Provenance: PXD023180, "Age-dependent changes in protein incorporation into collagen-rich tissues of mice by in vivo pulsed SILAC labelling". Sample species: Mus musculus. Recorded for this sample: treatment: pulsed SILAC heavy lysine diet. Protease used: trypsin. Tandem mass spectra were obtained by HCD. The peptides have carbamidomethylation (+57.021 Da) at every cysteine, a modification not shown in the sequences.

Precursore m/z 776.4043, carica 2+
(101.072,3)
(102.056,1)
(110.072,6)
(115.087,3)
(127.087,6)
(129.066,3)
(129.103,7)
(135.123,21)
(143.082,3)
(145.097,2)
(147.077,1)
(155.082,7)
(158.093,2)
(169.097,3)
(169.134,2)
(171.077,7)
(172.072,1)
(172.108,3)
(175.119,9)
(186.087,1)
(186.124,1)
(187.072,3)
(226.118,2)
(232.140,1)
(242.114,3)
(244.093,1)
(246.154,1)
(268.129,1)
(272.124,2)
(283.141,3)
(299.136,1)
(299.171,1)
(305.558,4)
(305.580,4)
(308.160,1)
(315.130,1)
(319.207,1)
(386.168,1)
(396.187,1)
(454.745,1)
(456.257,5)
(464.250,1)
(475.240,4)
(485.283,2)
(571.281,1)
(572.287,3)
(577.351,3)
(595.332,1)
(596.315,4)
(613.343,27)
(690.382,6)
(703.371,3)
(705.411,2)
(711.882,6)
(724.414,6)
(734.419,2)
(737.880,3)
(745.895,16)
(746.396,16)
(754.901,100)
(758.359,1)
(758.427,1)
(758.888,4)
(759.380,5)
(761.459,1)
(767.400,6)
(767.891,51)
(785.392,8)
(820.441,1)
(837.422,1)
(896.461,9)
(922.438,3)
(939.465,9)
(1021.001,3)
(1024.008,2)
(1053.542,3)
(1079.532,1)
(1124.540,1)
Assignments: 101.072 immonium Q, 102.056 a1, 158.093 y1-NH3, 175.119 y1, 187.072 b2, 232.140 y2, 283.141 internal QGP, 456.257 b4, 485.283 y5, 596.315 y6-NH3, 613.343 y6, 703.371 y14-NH3++, 711.882 y14++, 767.400 p-H2O++, 767.891 p-NH3++, 785.392 y8, 922.438 b9-NH3, 939.465 b9, 1079.532 y11-NH3, 1124.540 b11
Top candidate: EGIRGPR[Deamidated]GDQGPVGR (about even)